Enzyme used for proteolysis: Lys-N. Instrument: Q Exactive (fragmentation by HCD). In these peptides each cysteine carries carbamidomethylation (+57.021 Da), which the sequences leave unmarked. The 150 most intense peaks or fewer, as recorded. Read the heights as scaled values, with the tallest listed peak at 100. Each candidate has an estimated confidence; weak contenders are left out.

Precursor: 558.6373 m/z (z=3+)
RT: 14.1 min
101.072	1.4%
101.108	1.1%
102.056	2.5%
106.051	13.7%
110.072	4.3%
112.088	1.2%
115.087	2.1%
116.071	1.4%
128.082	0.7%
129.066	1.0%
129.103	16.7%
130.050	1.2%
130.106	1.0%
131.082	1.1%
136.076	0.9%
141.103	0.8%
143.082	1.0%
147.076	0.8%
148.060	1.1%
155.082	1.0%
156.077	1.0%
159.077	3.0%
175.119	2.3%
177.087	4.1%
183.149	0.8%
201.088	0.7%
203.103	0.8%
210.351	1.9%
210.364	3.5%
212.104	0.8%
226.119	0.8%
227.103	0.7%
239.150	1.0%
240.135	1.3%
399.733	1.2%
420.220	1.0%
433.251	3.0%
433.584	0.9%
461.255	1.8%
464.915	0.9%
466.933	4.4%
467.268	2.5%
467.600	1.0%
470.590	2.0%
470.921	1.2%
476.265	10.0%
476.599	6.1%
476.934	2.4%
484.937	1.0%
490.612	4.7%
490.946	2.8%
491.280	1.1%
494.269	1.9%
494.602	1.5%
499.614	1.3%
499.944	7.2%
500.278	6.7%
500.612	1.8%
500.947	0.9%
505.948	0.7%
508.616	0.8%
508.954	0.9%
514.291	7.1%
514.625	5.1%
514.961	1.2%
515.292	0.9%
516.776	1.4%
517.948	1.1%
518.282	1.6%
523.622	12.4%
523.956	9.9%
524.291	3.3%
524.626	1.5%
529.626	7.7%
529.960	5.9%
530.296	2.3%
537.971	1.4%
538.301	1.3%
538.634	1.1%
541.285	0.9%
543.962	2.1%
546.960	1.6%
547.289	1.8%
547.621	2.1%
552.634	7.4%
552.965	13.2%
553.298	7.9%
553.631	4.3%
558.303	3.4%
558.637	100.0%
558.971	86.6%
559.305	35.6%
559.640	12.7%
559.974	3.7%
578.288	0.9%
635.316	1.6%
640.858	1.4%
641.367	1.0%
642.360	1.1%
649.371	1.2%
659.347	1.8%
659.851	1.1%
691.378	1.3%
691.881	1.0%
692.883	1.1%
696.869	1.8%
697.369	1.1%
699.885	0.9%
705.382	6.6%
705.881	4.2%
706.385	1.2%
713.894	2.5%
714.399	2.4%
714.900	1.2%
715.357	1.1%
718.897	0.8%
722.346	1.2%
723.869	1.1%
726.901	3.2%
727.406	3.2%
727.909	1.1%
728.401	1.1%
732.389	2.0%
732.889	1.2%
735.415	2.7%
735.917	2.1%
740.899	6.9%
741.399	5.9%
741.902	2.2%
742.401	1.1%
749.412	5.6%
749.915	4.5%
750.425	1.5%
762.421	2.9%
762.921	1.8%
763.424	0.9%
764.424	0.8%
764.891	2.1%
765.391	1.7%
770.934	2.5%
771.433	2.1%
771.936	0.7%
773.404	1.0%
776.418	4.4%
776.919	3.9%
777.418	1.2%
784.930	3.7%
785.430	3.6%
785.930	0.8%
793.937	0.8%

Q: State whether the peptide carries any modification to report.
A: No, there is none to report.

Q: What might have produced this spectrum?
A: KVERERIRTEEAAS (confidence 0.99)

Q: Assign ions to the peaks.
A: 106.051 y1, 177.087 y2, 516.776 y9++, 659.347 y11++, 723.869 y12++, 773.404 y13++, 642.360 b5, 399.733 b6++, 649.371 b10++, 713.894 b11++, 749.412 b12++, 784.930 b13++, 159.077 y2-H2O, 715.357 y12-NH3++, 764.891 y13-NH3++, 640.858 b10-NH3++, 705.382 b11-NH3++, 740.899 b12-NH3++, 776.418 b13-NH3++, 101.108 a1, 552.634 parent-H2O+++, 552.965 parent-NH3+++, 558.637 parent+++, 102.056 imm(E), 112.088 imm(R-NH3), 553.298 parent-NH3+++ M+1, 553.631 parent-NH3+++ M+2, 558.971 parent+++ M+1, 559.305 parent+++ M+2, 559.640 parent+++ M+3, 659.851 y11++ M+1, 705.881 b11-NH3++ M+1, 706.385 b11-NH3++ M+2, 714.399 b11++ M+1, 714.900 b11++ M+2, 741.399 b12-NH3++ M+1, 741.902 b12-NH3++ M+2, 742.401 b12-NH3++ M+3, 749.915 b12++ M+1, 765.391 y13-NH3++ M+1, 776.919 b13-NH3++ M+1, 777.418 b13-NH3++ M+2, 785.430 b13++ M+1, 785.930 b13++ M+2

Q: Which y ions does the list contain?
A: y1, y2, y9, y11, y12 and y13.

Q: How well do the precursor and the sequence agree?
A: The computed m/z is 558.6358; the error is therefore +2.6 ppm.

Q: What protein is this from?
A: Rootletin (A0A1I8FWZ5), residues 1896 to 1909; it is shared, with other genes numbering 3.

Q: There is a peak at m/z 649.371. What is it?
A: The ion b10++ accounts for m/z 649.371: the first 10 residues (KVERERIRTE), charge 2+.